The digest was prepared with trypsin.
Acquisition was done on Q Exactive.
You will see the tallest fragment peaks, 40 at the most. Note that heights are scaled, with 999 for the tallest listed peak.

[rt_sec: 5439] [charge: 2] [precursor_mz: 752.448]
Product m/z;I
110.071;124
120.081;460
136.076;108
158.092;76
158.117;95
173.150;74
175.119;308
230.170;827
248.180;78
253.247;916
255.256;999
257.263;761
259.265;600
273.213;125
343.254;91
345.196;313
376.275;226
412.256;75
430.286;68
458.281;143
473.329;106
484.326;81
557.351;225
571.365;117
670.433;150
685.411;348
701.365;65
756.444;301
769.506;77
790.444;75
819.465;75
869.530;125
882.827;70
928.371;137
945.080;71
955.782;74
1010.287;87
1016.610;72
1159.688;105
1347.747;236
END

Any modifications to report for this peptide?
Affirmative: a TMT 6/10/11-plex tag on the N-terminus.

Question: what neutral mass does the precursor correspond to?
It comes to 1502.881 Da, via (m/z − 1.00728) × 2.

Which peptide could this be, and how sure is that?
1. [TMT6plex]-DILNAIFEIAR (0.90)

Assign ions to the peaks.
imm(F): 120.081
y(1)-NH3: 158.092
y(1): 175.119
whole tag: 230.170
b(1): 345.196
int ILNA: 412.256
a(2): 430.286
b(2): 458.281
b(3): 571.365
b(4): 685.411
b(5): 756.444
y(7): 819.465
b(6): 869.530
b(7): 1016.610
y(10): 1159.688

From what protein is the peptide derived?
Aspartate carbamoyltransferase 3, chloroplastic (PYRB3, Q43064, Pisum sativum), residues 97 to 107.

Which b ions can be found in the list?
b1, b2, b3, b4, b5, b6 and b7.

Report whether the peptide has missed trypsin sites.
No, none.

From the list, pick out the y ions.
y1, y7 and y10.